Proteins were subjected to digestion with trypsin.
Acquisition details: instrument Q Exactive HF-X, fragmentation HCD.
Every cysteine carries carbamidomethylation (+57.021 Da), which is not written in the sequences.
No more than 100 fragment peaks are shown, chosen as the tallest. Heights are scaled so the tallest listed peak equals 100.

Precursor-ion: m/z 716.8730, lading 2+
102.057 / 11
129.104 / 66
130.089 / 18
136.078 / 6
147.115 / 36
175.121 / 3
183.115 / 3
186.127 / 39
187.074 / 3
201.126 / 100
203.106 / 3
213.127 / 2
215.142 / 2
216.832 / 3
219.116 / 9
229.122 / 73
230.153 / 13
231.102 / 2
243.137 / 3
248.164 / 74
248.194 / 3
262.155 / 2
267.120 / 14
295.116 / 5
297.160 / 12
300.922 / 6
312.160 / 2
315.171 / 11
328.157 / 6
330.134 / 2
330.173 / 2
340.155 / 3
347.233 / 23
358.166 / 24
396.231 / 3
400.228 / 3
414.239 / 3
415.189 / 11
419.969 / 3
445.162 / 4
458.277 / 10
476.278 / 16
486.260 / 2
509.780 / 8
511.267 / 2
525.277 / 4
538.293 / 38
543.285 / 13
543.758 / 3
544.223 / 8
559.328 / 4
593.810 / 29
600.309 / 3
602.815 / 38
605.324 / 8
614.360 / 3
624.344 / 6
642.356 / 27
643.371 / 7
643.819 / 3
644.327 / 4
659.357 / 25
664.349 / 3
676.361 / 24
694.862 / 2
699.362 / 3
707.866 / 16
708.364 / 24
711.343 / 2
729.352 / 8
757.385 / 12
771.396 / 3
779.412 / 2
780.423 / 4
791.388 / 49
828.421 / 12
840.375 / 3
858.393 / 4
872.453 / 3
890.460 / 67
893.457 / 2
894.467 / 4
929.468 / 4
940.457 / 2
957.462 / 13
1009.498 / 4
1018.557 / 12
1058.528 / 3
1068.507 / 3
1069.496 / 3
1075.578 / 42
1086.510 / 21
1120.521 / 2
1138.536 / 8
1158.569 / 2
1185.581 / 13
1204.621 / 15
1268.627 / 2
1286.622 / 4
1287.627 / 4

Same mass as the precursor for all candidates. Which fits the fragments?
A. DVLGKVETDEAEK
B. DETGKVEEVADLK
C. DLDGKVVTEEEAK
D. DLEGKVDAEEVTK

Choice D (DLEGKVDAEEVTK).

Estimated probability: 99%
Annotated peaks:
  102.057 imm(E)
  129.104 y_1-H2O
  130.089 y_1-NH3
  147.115 y_1
  186.127 int. GK
  187.074 int. EG
  201.126 a_2
  215.142 int. LE-CO
  229.122 b_2
  230.153 y_2-H2O
  243.137 int. LE
  248.164 y_2
  297.160 int. EGK-H2O
  315.171 int. EGK
  330.134 int. AEE
  330.173 a_3
  340.155 b_3-H2O
  347.233 y_3
  358.166 b_3
  414.239 int. EGKV
  415.189 b_4
  445.162 int. DAEE
  476.278 y_4
  509.780 y_9 2+
  525.277 b_5-H2O
  538.293 y_10 2+
  543.285 b_5
  543.758 b_10 2+
  593.810 y_11-H2O 2+
  602.815 y_11 2+
  605.324 y_5
  614.360 a_6
  624.344 b_6-H2O
  642.356 b_6
  643.819 b_12 2+
  644.327 b_12 2+ isotope
  659.357 y_12 2+
  676.361 y_6
  707.866 precursor-H2O 2+
  708.364 precursor-NH3 2+
  757.385 b_7
  791.388 y_7
  828.421 b_8
  872.453 y_8-H2O
  890.460 y_8
  929.468 a_9
  957.462 b_9
  1018.557 y_9
  1068.507 b_10-H2O
  1075.578 y_10
  1086.510 b_10
  1185.581 b_11
  1204.621 y_11
  1268.627 b_12-H2O
  1286.622 b_12
  1287.627 b_12 isotope